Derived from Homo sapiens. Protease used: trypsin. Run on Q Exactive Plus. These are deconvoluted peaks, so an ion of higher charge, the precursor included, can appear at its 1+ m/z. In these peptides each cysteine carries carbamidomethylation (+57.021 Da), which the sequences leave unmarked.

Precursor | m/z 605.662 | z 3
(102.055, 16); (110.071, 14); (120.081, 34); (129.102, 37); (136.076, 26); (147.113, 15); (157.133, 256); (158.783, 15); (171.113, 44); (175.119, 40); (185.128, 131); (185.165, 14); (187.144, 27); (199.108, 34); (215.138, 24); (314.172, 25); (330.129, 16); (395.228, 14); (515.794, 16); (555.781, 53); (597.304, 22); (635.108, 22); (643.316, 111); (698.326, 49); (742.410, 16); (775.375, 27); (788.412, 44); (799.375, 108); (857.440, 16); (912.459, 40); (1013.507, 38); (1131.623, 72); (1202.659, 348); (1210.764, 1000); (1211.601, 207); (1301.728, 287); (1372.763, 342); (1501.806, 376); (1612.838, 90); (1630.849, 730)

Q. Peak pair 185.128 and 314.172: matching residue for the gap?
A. A residue mass of 129.043, that of glutamate (E), matches the observed gap of 129.044.

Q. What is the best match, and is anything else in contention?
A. ALEEAVATGTLNLSNRR [secure]

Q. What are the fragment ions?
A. 175.119 = y1, 515.794 = y9^2, 1131.623 = y10, 1202.659 = y11, 1301.728 = y12, 1372.763 = y13, 1501.806 = y14, 1630.849 = y15, 185.128 = b2, 314.172 = b3, 1612.838 = y15-H2O, 157.133 = a2, 171.113 = internal AV, 187.144 = internal TL-CO, 215.138 = internal TL, 330.129 = internal EEA, 102.055 = imm. E

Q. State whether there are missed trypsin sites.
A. Yes: after R16 (1 in all).

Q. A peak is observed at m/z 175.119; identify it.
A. The ion observed at m/z 175.119 is y1. It represents the last residue (R), charge 1+.

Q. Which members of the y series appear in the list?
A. y1, y9, y10, y11, y12, y13, y14 and y15.